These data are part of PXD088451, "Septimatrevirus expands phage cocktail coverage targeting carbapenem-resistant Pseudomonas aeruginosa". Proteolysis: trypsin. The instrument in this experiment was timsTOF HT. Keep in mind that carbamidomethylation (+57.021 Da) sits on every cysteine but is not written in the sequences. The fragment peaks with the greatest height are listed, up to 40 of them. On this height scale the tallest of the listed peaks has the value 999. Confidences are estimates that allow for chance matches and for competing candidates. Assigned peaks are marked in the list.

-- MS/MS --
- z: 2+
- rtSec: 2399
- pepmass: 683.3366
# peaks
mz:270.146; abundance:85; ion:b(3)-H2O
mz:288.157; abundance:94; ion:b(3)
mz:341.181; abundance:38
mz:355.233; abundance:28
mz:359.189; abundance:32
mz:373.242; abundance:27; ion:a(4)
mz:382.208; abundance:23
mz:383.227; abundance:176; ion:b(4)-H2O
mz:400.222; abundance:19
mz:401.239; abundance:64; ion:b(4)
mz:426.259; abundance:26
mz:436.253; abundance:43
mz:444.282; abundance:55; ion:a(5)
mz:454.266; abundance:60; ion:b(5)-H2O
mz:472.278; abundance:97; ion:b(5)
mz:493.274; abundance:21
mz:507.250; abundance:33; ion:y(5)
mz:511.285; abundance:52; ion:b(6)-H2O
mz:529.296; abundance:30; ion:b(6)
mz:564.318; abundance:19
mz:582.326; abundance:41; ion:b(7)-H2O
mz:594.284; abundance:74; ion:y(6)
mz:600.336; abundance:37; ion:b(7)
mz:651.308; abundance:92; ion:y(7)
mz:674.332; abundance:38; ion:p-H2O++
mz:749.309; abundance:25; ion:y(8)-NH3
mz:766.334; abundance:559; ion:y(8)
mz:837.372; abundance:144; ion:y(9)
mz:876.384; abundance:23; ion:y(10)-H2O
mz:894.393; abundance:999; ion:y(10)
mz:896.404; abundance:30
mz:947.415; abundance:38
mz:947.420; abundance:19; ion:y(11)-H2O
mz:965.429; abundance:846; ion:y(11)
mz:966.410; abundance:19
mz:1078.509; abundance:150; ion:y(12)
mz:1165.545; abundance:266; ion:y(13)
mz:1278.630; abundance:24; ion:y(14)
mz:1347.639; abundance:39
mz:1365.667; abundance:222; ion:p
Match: SLSIAGAN(+0.98)GSSASSR (99%)
Elemental formula: C53H92N18O24 | Theoretical neutral mass: 1364.6532 Da | Error: +4.0 ppm | Cleavages seen: 10 of 14 | Residues the ladder does not order: S11-R15